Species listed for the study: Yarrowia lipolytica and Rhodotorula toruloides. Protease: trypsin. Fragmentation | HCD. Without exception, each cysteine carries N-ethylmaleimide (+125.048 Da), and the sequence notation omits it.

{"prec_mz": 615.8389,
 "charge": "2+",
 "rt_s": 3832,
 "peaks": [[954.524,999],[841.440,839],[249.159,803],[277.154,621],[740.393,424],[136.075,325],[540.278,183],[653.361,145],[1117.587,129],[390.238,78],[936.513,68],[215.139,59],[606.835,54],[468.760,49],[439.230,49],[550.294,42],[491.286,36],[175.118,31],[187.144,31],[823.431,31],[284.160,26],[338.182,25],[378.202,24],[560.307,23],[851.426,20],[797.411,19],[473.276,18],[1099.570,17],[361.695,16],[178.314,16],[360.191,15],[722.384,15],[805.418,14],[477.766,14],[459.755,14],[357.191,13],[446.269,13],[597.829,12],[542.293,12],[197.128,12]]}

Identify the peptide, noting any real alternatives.
LYLTSLTTYR
Assignment confidence: 99%
Competing matches: none

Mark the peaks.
{"136.075": "imm Y", "175.118": "y1", "187.144": "internal-LT-28", "197.128": "internal-LT-18", "215.139": "internal-LT", "249.159": "a2", "277.154": "b2", "338.182": "y2", "360.191": "internal-YLT-18", "361.695": "y6-18(2+)", "378.202": "internal-YLT", "390.238": "b3", "439.230": "y3", "468.760": "y8-18(2+)", "473.276": "b4-18", "477.766": "y8(2+)", "491.286": "b4", "540.278": "y4", "550.294": "y9-18(2+)", "560.307": "b5-18", "606.835": "p-18(2+)", "653.361": "y5", "722.384": "y6-18", "740.393": "y6", "823.431": "y7-18", "841.440": "y7", "936.513": "y8-18", "954.524": "y8", "1099.570": "y9-18", "1117.587": "y9"}

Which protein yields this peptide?
Uncharacterized protein (Rt10032_c01g0596, A0A511K8A0, Rhodotorula toruloides), residues 258 to 267 (shared; other genes: 2).

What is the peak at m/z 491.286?
m/z 491.286 is assigned as b4, that is, the first 4 residues (LYLT), charge 1+.

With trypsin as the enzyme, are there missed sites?
Missed sites: 0.